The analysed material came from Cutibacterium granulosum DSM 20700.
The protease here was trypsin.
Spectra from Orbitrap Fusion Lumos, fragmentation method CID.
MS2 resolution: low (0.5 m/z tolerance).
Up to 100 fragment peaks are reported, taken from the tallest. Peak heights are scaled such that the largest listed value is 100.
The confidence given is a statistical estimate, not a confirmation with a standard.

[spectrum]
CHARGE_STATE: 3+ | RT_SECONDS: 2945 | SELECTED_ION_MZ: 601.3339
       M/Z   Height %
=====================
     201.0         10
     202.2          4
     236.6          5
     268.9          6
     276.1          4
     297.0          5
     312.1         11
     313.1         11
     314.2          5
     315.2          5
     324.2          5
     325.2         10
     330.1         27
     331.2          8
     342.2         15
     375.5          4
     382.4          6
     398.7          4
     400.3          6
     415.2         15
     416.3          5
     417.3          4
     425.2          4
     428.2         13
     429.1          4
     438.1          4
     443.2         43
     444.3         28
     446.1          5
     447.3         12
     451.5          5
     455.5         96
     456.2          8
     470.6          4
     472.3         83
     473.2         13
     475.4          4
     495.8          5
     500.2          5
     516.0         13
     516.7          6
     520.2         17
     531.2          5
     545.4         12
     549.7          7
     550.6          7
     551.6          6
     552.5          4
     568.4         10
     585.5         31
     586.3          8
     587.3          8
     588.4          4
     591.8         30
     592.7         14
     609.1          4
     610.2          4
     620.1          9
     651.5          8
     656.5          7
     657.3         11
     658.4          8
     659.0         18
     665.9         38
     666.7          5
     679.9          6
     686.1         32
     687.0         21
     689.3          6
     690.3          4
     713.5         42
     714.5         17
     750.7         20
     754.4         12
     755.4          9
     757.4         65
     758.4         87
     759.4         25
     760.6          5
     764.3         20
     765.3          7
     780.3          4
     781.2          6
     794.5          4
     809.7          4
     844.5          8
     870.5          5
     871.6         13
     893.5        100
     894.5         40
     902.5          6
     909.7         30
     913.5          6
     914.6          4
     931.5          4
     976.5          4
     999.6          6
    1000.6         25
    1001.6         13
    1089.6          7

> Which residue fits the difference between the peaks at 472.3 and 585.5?
The interval measures 113.2 and matches leucine or isoleucine (L/I), residue mass 113.1.

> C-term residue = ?
R = arginine.

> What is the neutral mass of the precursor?
(m/z − 1.00728) × 3 = 1800.980 Da.

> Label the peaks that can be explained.
ion	m/z
b8	893.5
y8 2+	455.5
y4	472.3
y6	713.5
b8 iso1	894.5
b12 2+	665.9
y5	585.5
y8	909.7
b7 or b14 2+	764.3
y9 2+	520.2
y4 iso1	473.2
b10 2+	545.4
b8 2+	447.3
y5-NH3	568.4
y5 iso1	586.3
b6	651.5
b10	1089.6
b9 2+	495.8

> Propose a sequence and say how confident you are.
1. IHEGDVLEPVQIPVTR [high, 99%]

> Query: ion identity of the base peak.
m/z 893.5 is b8: the first 8 residues (IHEGDVLE), charge 1+.

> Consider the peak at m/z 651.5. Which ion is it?
m/z 651.5 corresponds to b6, i.e. the first 6 residues (IHEGDV), charge 1+.

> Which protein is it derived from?
MaoC like domain-containing protein (H641_09310, U1F713), residues 14 to 29 (not unique: other genes encoding it, 1).

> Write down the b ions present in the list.
b6, b8, b9, b10 and b12.